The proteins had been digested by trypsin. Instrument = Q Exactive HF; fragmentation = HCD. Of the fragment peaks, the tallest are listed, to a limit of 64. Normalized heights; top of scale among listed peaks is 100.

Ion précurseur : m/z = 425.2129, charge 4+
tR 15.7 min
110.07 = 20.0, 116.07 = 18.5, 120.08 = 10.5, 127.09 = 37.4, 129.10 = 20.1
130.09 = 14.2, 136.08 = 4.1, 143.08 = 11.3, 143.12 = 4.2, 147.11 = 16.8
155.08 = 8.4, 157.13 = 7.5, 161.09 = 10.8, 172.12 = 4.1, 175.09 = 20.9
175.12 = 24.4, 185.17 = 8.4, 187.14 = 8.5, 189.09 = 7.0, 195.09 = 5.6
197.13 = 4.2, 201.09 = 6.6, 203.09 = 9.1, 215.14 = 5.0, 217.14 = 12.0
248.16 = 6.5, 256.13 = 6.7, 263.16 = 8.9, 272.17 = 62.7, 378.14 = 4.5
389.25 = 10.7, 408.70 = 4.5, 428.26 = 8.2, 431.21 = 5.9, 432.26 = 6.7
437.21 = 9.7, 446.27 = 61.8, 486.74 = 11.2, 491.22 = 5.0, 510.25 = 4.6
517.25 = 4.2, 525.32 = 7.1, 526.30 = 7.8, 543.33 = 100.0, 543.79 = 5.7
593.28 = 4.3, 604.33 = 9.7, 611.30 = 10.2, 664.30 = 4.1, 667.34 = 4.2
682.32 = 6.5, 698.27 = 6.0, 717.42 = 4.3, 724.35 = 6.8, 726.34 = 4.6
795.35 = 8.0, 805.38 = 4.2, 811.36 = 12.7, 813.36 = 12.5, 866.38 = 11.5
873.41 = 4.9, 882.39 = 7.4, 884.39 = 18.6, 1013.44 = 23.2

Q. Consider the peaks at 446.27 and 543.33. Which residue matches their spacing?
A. Taking the difference yields 97.06, in agreement with proline (P), residue mass 97.05.

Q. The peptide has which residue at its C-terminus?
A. Arginine, i.e. R.

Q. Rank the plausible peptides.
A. {"AMIGHTDSAEAAPGTIR": 0.99}

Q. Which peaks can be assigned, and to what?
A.
110.07 immonium H
127.09 internal PG-CO
143.08 internal AA
155.08 internal PG
175.09 a2
175.12 y1
187.14 internal TI-CO
195.09 internal GH
197.13 internal TI-H2O
201.09 internal AE
203.09 b2
215.14 internal TI
256.13 internal PGT
263.16 y5-H2O(2+)
272.17 y5(2+)
389.25 y3
428.26 y4-H2O
446.27 y4
510.25 b5
525.32 y5-H2O
526.30 y5-NH3
543.33 y5
611.30 b6
795.35 b8-H2O
805.38 y16-NH3(2+)
813.36 b8
866.38 b9-H2O
884.39 b9
1013.44 b10

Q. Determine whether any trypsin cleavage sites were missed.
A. No missed cleavages.

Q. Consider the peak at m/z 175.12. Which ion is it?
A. The signal at m/z 175.12 is annotated y1: the last residue (R), charge 1+.